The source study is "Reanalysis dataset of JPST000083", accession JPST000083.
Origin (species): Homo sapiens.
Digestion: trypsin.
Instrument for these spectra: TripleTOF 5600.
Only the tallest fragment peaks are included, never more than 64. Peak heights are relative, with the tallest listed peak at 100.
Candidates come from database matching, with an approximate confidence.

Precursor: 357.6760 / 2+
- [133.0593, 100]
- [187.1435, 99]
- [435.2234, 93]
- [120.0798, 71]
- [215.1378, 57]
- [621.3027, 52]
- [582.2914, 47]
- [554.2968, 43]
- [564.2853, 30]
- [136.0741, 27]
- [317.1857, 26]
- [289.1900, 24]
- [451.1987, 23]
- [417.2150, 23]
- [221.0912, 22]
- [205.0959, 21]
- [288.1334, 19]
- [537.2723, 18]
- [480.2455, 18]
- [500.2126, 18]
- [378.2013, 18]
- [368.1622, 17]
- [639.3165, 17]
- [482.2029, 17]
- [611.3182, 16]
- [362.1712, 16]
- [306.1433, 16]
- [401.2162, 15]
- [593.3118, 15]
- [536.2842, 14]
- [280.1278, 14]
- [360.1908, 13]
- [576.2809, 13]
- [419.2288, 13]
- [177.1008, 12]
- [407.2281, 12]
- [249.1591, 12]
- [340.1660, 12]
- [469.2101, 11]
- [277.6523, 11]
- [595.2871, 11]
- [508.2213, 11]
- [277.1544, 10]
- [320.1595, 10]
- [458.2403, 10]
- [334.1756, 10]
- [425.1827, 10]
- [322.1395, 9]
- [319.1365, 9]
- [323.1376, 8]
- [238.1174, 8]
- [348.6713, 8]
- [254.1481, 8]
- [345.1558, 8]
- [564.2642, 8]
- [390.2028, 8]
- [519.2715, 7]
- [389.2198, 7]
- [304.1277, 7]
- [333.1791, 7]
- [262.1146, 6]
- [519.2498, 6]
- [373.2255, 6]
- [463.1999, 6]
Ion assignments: y2 at 133.0593, y3 at 280.1278, y5 at 500.2126, b2 at 215.1378, b3 at 378.2013, b4 at 435.2234, b5 at 582.2914, b6 at 639.3165, y4-H2O at 319.1365, b3-H2O at 360.1908, b4-H2O at 417.2150, b5-H2O at 564.2853, b6-H2O at 621.3027, a2 at 187.1435, a4 at 407.2281, a5 at 554.2968, a6 at 611.3182, prec-H2O++ at 348.6713, internal-GF-CO at 177.1008, internal-GF at 205.0959, internal-YG at 221.0912, internal-LY-CO at 249.1591, internal-LY at 277.1544, internal-LYG at 334.1756, internal-YGF at 368.1622, internal-YGFG at 425.1827, imm F at 120.0798, imm Y at 136.0741
Candidates:
  TLYGFGG (high, 98%)
Modifications: none
Molecular formula: C34H47N7O10
Error: -1.4 ppm
Intensity explained: 67%
Backbone bonds with an ion: 5 of 6
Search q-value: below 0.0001
Protein match: Histone H4 (H4C1, P62805)
Residues: 97-103
Protein's organism: Homo sapiens